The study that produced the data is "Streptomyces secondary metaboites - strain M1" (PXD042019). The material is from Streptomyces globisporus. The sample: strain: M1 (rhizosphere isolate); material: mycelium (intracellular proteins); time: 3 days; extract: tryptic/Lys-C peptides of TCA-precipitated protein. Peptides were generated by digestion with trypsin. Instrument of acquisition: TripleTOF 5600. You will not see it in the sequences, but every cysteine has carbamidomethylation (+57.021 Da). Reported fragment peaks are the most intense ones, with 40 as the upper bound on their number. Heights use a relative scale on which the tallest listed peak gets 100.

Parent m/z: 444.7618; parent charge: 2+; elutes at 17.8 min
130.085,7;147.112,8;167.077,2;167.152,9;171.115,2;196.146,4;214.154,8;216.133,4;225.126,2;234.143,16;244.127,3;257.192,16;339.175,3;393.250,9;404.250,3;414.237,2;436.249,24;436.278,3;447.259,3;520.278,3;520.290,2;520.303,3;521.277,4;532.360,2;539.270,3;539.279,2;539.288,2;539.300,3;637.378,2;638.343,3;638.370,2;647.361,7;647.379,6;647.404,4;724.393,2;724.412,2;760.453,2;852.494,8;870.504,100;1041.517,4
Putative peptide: QLDKAVSK, probability 99%
Chemical formula: C38H69N11O13 | Theoretical neutral mass: 887.5076 Da | Precursor mass error: +1.6 ppm | Explained intensity: 31% | Backbone bonds with an ion: 5 of 7 | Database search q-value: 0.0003 | Observed mass: 887.509 Da
Fragment annotation:
130.085,7 <y1-NH3>;147.112,8 <y1>;167.077,2 <?>;167.152,9 <?>;171.115,2 <?>;196.146,4 <?>;214.154,8 <a2>;216.133,4 <y2-H2O>;225.126,2 <b2-NH3>;234.143,16 <y2>;244.127,3 <?>;257.192,16 <?>;339.175,3 <?>;393.250,9 <?>;404.250,3 <y4>;414.237,2 <?>;436.249,24 <precursor-NH3++>;436.278,3 <?>;447.259,3 <?>;520.278,3 <?>;520.290,2 <?>;520.303,3 <?>;521.277,4 <?>;532.360,2 <?>;539.270,3 <?>;539.279,2 <b5-NH3>;539.288,2 <?>;539.300,3 <?>;637.378,2 <b6-H2O>;638.343,3 <b6-NH3>;638.370,2 <?>;647.361,7 <?>;647.379,6 <y6>;647.404,4 <?>;724.393,2 <b7-H2O>;724.412,2 <?>;760.453,2 <y7>;852.494,8 <?>;870.504,100 <?>;1041.517,4 <?>